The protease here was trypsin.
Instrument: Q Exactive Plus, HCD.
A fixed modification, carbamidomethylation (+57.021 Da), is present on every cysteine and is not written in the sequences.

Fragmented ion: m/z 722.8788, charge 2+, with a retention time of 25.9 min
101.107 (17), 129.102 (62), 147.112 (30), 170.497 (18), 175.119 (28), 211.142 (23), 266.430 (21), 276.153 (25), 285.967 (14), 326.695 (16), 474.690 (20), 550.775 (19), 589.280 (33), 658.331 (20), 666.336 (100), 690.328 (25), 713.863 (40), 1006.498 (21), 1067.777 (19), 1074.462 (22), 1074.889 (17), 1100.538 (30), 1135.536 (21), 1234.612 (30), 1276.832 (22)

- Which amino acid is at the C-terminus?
  Lysine, i.e. K.

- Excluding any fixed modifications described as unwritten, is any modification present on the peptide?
  No modification to report.

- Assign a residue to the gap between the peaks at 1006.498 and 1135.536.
  A gap of 129.038 fits glutamate (E), residue mass 129.043.

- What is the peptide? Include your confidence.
  LPVETSKPTSEEK
Match confidence: confident, 98%

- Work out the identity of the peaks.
  y12^2 666.336 | y1-H2O 129.102 | precursor-H2O^2 713.863 | y11 1234.612 | y1 147.112 | y2 276.153 | y6 690.328 | b2 211.142 | y10 1135.536 | y9 1006.498 | Imm-K 101.107

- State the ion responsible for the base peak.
  What appears at m/z 666.336 is y12^2, namely the last 12 residues (PVETSKPTSEEK), charge 2+.

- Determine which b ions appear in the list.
  b2.

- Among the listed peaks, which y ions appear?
  y1, y2, y6, y9, y10, y11 and y12.